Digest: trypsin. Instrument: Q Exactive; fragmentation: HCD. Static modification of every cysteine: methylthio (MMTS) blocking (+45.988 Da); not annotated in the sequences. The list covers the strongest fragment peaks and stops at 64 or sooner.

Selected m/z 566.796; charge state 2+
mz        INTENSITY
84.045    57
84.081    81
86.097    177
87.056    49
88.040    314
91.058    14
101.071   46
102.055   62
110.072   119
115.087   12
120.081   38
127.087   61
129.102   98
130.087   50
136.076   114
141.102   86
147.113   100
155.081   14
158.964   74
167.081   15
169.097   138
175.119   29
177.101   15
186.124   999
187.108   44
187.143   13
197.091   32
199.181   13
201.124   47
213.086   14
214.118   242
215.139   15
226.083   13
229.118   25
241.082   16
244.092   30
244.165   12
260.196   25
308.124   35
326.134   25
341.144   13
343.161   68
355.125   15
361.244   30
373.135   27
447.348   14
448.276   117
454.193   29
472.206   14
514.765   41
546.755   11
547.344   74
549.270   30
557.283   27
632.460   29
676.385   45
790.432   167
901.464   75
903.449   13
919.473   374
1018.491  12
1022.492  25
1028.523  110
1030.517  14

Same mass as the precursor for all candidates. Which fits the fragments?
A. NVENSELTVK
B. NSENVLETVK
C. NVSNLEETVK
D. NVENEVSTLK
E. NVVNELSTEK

Final answer: D, NVENEVSTLK. Matching b and y ions: 6 for A, 1 for B, 3 for C, 10 for D and 3 for E.

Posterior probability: 99%
Ion assignments: 147.113 y1, 260.196 y2, 361.244 y3, 448.276 y4, 547.344 y5, 676.385 y6, 790.432 y7, 919.473 y8, 214.118 b2, 343.161 b3, 129.102 y1-H2O, 130.087 y1-NH3, 901.464 y8-H2O, 197.091 b2-NH3, 326.134 b3-NH3, 87.056 a1, 186.124 a2, 169.097 int(VS-H2O), 187.108 int(VS), 187.143 int(TL-CO), 201.124 int(VE-CO), 215.139 int(TL), 226.083 int(EN-H2O), 229.118 int(VE), 244.092 int(EN), 355.125 int(ENE-H2O), 373.135 int(ENE), 472.206 int(VENE), 84.045 immonium E-H2O, 84.081 immonium K-NH3, 86.097 immonium L/I, 102.055 immonium E